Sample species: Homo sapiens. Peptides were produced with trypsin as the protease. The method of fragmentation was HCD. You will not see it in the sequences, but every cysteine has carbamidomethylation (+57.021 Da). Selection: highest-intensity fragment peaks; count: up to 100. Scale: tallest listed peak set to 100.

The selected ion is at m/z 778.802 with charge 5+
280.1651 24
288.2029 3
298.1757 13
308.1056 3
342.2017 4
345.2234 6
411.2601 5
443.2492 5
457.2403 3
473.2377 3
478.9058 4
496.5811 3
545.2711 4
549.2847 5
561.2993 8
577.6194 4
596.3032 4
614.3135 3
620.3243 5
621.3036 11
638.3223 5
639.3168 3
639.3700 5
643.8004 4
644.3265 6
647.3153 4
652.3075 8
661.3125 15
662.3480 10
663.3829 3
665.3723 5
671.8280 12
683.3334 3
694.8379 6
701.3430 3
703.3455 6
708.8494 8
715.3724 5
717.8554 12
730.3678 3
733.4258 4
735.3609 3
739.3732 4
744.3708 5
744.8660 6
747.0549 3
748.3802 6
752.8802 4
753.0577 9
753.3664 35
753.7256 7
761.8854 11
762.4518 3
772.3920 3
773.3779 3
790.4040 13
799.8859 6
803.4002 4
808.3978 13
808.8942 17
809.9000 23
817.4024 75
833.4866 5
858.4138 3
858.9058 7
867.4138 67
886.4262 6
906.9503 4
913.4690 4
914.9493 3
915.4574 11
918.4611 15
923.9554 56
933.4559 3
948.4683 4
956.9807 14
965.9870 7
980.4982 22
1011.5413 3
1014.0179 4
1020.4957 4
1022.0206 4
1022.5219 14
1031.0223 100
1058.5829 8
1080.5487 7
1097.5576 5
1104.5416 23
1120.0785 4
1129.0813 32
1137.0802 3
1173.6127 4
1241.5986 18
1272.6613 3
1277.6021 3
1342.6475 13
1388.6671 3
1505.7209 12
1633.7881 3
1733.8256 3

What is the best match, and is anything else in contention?
EVKEQSGQKCFLAQPVTLLDIYTHWQQTSELGR [99%]

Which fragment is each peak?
{"y17++": 1031.0223, "b14++": 817.4024, "y14++": 867.4138, "y15++": 923.9554, "b13++": 753.3664, "y19++": 1129.0813, "internal-PVT-H2O": 280.1651, "y13++": 809.9000, "y9": 1104.5416, "y16++": 980.4982, "y10": 1241.5986, "b14-NH3++": 808.8942, "y8": 918.4611, "b11++": 661.3125, "b18++": 1022.5219, "b17-H2O++": 956.9807, "y11": 1342.6475, "b14-H2O++": 808.3978, "internal-PVT": 298.1757, "y7": 790.4040, "b12++": 717.8554, "y11++": 671.8280, "b16++": 915.4574, "y10++": 621.3036, "y6": 662.3480, "y19+++": 753.0577, "y5": 561.2993, "b12-H2O++": 708.8494, "b11-H2O++": 652.3075, "b17++": 965.9870, "y14-NH3++": 858.9058, "y18++": 1080.5487, "y3": 345.2234, "b13-NH3++": 744.8660, "b8": 886.4262, "b17+++": 644.3265, "internal-TLLD": 443.2492, "internal-PVTL": 411.2601, "internal-PVTLLD": 639.3700, "b13-H2O++": 744.3708, "internal-KCFL": 549.2847, "y17-H2O++": 1022.0206, "b5-H2O": 596.3032, "b14+++": 545.2711, "y19-H2O++": 1120.0785, "internal-LLD": 342.2017, "b15+++": 577.6194, "b16-NH3++": 906.9503, "b18-NH3++": 1014.0179, "b12+++": 478.9058, "y4-NH3": 457.2403, "b5": 614.3135, "y15-H2O++": 914.9493, "internal-CF": 308.1056, "y7-H2O": 772.3920, "y14": 1733.8256, "b6": 701.3430, "y14-H2O++": 858.4138, "b6-H2O": 683.3334, "b14": 1633.7881, "internal-KEQS": 473.2377, "y7-NH3": 773.3779}

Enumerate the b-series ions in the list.
b5, b6, b8, b11, b12, b13, b14, b15, b16, b17 and b18.